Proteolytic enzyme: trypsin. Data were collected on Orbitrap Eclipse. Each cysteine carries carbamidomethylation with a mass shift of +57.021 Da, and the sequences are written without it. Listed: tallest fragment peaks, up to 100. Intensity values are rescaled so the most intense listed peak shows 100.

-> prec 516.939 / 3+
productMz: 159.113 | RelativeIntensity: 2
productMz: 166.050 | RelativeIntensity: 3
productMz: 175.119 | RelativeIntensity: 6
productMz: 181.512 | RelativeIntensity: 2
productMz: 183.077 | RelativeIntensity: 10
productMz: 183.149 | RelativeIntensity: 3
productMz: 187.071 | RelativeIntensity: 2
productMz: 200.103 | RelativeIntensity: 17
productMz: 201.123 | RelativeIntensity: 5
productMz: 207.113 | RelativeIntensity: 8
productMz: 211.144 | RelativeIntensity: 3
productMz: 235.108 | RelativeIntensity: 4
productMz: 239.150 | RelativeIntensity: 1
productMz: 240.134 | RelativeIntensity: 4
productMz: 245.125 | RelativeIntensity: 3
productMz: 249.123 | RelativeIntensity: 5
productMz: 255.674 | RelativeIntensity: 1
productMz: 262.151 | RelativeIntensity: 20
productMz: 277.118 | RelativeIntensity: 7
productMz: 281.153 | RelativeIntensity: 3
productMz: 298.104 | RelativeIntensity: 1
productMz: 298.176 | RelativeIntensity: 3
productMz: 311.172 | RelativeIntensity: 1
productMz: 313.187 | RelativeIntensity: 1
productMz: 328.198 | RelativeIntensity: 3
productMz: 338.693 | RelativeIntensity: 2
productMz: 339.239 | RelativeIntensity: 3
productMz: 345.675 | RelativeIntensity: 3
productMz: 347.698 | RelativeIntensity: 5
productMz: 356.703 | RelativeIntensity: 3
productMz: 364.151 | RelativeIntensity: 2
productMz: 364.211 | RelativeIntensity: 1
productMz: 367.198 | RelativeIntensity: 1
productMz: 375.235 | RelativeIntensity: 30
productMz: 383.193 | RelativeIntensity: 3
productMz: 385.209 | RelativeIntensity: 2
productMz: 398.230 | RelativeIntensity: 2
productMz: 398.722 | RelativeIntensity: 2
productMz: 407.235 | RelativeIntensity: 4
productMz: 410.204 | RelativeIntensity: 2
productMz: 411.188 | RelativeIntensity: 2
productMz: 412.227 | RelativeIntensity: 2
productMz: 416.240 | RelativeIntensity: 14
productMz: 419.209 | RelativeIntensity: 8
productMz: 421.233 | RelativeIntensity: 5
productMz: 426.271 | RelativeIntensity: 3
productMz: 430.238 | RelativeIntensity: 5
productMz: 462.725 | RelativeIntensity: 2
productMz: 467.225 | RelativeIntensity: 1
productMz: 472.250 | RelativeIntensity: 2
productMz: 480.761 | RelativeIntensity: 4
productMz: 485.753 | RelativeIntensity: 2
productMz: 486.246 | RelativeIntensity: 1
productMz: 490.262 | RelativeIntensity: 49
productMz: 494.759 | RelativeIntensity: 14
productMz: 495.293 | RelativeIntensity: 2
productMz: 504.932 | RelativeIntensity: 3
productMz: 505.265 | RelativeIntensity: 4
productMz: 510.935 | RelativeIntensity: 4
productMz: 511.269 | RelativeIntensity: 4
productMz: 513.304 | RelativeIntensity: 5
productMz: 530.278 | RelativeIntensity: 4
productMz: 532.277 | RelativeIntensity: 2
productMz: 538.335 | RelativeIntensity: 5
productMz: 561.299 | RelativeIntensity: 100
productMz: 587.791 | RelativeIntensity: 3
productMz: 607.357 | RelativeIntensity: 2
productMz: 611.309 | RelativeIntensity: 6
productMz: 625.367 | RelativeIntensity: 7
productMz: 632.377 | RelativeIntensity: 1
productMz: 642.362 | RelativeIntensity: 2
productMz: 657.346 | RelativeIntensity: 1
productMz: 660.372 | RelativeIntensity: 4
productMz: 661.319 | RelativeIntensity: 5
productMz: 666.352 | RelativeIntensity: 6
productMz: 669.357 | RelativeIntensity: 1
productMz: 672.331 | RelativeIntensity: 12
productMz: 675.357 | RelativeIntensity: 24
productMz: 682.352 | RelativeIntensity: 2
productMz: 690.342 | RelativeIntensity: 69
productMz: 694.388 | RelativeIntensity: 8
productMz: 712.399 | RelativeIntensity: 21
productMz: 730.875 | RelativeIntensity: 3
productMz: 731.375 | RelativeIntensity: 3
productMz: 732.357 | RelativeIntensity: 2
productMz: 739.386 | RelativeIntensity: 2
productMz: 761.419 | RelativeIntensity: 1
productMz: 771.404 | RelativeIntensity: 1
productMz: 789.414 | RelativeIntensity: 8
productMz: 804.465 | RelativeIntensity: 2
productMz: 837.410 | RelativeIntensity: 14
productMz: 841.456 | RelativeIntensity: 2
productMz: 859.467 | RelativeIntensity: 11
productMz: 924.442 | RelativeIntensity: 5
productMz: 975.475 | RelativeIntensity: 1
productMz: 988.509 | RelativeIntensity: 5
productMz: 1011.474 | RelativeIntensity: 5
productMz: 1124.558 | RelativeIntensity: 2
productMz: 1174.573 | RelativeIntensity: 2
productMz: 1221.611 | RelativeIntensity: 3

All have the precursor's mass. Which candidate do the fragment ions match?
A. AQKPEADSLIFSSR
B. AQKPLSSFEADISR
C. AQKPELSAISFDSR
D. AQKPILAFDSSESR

B

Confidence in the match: almost certain
Annotated peaks: y5 561.30 | y6 690.34 | y4 490.26 | y3 375.24 | y12++ 675.36 | b7 712.40 | y2 262.15 | b2 200.10 | b9++ 494.76 | y7 837.41 | y6-H2O 672.33 | b8 859.47 | b2-NH3 183.08 | y7++ 419.21 | b7-H2O 694.39 | int SF-CO 207.11 | int FE 277.12 | b6 625.37 | y12-H2O++ 666.35 | y1 175.12 | y11++ 611.31 | b8++ 430.24 | y9 1011.47 | b8-H2O++ 421.23 | b5 538.34 | b9 988.51 | int FE-CO 249.12 | int PLSSFE 661.32 | y8 924.44 | b7-H2O++ 347.70 | int LS 201.12 | parent-NH3+++ 511.27 | int SF 235.11 | parent-H2O+++ 510.94 | b10++ 530.28 | y11 1221.61 | b11++ 587.79 | y2-NH3 245.13 | y5++ 281.15 | int PL-CO 183.15 | int PLS 298.18 | y13-NH3++ M+1 731.38 | int KPLS 426.27 | int PL 211.14 | int KPL 339.24 | y6++ 345.68 | b3 328.20 | y13-NH3++ 730.88 | b7++ 356.70 | b9-H2O++ 485.75 | b8-H2O 841.46 | int PLSS 385.21 | int PLSSF 532.28 | y8++ 462.73 | y4-H2O 472.25 | b6-H2O 607.36 | int SFE 364.15 | y10 1124.56 | y7-H2O++ 410.20 | y13++ 739.39 | b11 1174.57 | int AD 187.07 | b9-NH3++ 486.25 | b3-NH3 311.17 | b6++ 313.19